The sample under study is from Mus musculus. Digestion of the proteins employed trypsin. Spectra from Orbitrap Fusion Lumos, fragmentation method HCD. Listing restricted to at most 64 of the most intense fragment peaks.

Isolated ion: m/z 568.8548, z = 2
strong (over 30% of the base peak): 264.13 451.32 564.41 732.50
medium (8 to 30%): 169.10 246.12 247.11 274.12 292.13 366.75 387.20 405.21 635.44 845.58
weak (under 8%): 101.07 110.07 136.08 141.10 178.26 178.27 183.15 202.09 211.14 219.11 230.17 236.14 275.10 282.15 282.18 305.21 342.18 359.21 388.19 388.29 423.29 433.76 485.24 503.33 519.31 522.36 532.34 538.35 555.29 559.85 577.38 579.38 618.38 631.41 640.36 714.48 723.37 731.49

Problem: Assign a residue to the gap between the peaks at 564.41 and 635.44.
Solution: Observed 71.03, residue mass 71.04, matched to alanine (A).

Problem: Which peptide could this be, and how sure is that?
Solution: QYLPALK(tmtpro)
Match probability: 99%

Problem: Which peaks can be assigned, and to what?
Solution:
  101.07 a1
  136.08 Y immonium
  141.10 int PA-CO
  169.10 int PA
  183.15 int LP-CO
  211.14 int LP
  264.13 a2
  274.12 b2-H2O
  275.10 b2-NH3
  282.18 int LPA
  292.13 b2
  305.21 cleaved tag
  366.75 y4++
  387.20 b3-H2O
  388.19 b3-NH3
  405.21 b3
  423.29 y5++
  451.32 y1
  485.24 b4-NH3
  555.29 b5-H2O
  559.85 precursor-H2O++
  564.41 y2
  635.44 y3
  714.48 y4-H2O
  732.50 y4
  845.58 y5

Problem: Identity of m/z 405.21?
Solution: The peak at m/z 405.21 is assigned to b3, which represents the first 3 residues (QYL), charge 1+.

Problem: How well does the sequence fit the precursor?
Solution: Error +2.2 ppm vs. calculated m/z 568.8536.